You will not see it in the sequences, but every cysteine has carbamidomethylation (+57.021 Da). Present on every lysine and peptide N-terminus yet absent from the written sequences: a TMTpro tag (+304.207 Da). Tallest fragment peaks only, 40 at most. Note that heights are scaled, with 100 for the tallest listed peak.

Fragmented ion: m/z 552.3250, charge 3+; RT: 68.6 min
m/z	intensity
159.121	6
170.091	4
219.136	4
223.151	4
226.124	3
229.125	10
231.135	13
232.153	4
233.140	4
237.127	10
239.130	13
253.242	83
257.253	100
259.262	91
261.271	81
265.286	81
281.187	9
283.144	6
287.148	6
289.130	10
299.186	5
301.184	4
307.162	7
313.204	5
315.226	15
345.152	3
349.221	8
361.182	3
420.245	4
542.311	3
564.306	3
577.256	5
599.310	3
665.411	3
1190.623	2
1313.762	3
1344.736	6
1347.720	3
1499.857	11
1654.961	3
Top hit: DKILSEEGR (fairly confident, 85%)
Mods: only the fixed ones
Calculated mass: 1653.9547 Da
Bond coverage: 3 of 8
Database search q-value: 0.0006
Peak assignments: 361.182 -> y3 | 577.256 -> y5 | 289.130 -> y5++ | 420.245 -> b1 | 1654.961 -> p

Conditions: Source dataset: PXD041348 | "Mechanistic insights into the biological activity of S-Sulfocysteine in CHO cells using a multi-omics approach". Sample source (organism): Cricetulus griseus. Conditions of this sample: run type: fraction series; strain: CHO-K1 GS; material: cells; extract: tryptic peptides, high pH reversed-phase fraction; fraction: fraction 2. The sample was digested using trypsin. The instrument in this experiment was timsTOF Pro.